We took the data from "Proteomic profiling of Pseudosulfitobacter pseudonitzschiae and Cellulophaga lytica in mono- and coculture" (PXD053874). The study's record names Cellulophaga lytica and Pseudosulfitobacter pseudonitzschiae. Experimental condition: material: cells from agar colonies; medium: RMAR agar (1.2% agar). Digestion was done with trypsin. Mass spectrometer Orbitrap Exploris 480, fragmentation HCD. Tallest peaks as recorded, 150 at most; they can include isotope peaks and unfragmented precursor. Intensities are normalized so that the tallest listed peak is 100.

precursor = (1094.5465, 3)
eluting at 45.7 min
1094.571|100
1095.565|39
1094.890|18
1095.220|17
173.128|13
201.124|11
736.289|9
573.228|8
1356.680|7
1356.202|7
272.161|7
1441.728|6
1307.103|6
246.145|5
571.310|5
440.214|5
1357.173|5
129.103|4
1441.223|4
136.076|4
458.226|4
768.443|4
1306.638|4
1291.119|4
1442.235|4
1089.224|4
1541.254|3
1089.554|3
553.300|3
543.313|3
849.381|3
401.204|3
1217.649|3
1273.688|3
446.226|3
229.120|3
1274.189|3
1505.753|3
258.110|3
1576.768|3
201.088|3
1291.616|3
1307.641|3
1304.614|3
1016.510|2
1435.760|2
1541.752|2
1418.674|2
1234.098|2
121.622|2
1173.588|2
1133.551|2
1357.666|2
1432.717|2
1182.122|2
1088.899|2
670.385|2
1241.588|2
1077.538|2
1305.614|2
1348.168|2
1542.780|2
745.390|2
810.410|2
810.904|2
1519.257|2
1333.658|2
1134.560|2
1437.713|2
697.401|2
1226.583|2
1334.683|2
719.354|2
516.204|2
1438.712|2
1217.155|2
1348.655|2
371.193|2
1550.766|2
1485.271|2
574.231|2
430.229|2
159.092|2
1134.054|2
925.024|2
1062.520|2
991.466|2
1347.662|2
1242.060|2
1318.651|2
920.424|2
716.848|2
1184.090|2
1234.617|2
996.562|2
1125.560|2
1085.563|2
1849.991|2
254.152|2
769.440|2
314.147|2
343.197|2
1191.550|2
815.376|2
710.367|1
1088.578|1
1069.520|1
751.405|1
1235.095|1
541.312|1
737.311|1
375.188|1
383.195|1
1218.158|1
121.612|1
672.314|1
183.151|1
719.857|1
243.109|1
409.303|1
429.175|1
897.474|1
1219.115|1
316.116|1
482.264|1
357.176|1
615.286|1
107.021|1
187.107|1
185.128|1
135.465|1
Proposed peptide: SLAEGIVTEDLSEGGKAYKTSEVGDWLAENI
Est. probability: 90%
Calculated monoisotopic mass: 3280.5987 Da | Explained intensity: 23% | Bond coverage: 11 of 30 | Protein match: 3-isopropylmalate dehydrogenase (leuB, F0RAZ6) | Location: 321-351 | Order not shown by the fragments: S1-L2, T8-E22, V23-D25, W26-L27, N30-I31
Labelled peaks:
imm. Y: 136.076
imm. W: 159.092
a2: 173.128
b2: 201.124
y2-NH3: 229.120
y2: 246.145
b3-H2O: 254.152
internal AEG: 258.110
b3: 272.161
y3-H2O: 357.176
internal LAEG: 371.193
y3: 375.188
b4-H2O: 383.195
b4: 401.204
a5: 430.229
b5-H2O: 440.214
y4: 446.226
b5: 458.226
a6: 543.313
b6-H2O: 553.300
b6: 571.310
b7: 670.385
y6: 745.390
y9: 1016.510
y21-NH3^2: 1125.560
b22^2: 1133.551
b22^2 13C: 1134.054
b22^2 13C2: 1134.560
y27^2: 1441.223
y27^2 13C: 1441.728
y27^2 13C2: 1442.235
y29^2: 1541.254
y29^2 13C: 1541.752